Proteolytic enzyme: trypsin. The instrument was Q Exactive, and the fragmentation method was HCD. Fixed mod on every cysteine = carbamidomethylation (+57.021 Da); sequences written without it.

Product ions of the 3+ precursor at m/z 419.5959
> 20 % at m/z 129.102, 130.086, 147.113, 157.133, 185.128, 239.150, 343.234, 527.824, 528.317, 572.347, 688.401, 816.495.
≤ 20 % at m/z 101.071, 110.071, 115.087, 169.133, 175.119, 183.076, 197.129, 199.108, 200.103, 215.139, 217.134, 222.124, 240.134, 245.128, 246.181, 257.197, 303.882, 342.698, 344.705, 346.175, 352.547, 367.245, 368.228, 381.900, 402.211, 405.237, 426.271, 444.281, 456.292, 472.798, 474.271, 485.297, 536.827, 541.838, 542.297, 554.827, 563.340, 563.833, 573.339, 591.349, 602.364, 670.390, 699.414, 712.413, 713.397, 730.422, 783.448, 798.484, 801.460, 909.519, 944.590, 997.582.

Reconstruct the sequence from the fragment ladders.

Precursor m/z 419.5959 at 3+ works out to 1255.766 Da neutral mass.

The y-ion series, read from the C-terminus, with a start of 19.018 (water plus a proton):
y1 147.113: +128.095 = K
y2 246.181: +99.068 = V
y3 343.234: +97.053 = P
y4 444.281: +101.047 = T
y5 591.349: +147.068 = F
y6 688.401: +97.052 = P
y7 816.495: +128.094 = K
y8 944.590: +128.095 = K
Spacing between the final y ion and MH+: 312.18 = perhaps R + R

So far the sequence reads [312.18 Da]KKPFTPVK, with masses in place of the unread parts.

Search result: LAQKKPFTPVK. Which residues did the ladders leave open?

LAQ weighs 312.180, for the gap of 312.18.
Total: 1255.765 Da calculated, 1255.766 Da from the precursor.

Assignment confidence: 99%
Fragment assignments: 147.113 is y1, 246.181 is y2, 343.234 is y3, 444.281 is y4, 591.349 is y5, 688.401 is y6, 344.705 is y6^2+, 816.495 is y7, 944.590 is y8, 472.798 is y8^2+, 536.827 is y9^2+, 572.347 is y10^2+, 381.900 is y10^3+, 185.128 is b2, 129.102 is y1-H2O, 130.086 is y1-NH3, 426.271 is y4-H2O, 573.339 is y5-H2O, 670.390 is y6-H2O, 798.484 is y7-H2O, 527.824 is y9-H2O^2+, 528.317 is y9-NH3^2+, 563.340 is y10-H2O^2+, 563.833 is y10-NH3^2+, 157.133 is a2, 169.133 is internal PV-CO, 197.129 is internal PV, 199.108 is internal TP, 200.103 is internal AQ, 217.134 is internal PF-CO, 245.128 is internal PF, 257.197 is internal KK, 346.175 is internal PFT, 456.292 is internal AQKK, 474.271 is internal KPFT, 542.297 is internal PFTPV, 101.071 is immonium Q